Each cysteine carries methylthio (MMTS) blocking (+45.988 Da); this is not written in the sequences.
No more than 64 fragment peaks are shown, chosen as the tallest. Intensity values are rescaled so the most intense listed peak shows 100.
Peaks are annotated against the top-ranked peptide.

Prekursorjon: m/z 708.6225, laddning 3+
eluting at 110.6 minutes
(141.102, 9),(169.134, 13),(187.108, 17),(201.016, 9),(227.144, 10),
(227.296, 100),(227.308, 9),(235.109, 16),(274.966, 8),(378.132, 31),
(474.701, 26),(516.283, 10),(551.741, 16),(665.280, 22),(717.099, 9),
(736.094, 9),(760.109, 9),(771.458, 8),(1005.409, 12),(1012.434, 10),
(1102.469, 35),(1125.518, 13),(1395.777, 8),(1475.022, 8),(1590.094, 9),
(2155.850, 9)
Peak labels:
  1102.469 y11
  378.132 b3
  474.701 y9²⁺
  665.280 y6
  235.109 a2
  551.741 y11²⁺
  1005.409 y10
  516.283 y5
Best match: DFDIEGCPVPGPADCPANSK
Assignment confidence: fairly confident, 90%
Alternatives: none
Calculated monoisotopic mass: 2122.8468 Da
Precursor mass error: -0.5 ppm
Share of listed intensity explained: 39%
Bond coverage: 6 of 19
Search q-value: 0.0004
Neutral mass: 2122.846 Da

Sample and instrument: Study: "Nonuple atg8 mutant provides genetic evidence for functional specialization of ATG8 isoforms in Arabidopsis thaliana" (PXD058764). The sample material stems from Arabidopsis thaliana. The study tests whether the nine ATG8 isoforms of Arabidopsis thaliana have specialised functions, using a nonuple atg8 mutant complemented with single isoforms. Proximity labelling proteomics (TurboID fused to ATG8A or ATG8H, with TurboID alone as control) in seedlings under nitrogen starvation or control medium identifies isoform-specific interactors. Seedlings in ½ MS or nitrogen-free ½ MS overnight, 50 µM biotin 1 h; streptavidin pull-down, on-bead trypsin digestion; nanoLC C18 120 min gradient, Orbitrap Exploris 480 DDA with FAIMS (CV −45/−60/−75 V). Recorded for this sample: strain: Col-0; material: seedlings, 7-day-old; extract: streptavidin pull-down of biotinylated proteins, on-bead trypsin digest. Cleavage enzyme: trypsin. Data were collected with HCD fragmentation on Orbitrap Exploris 480.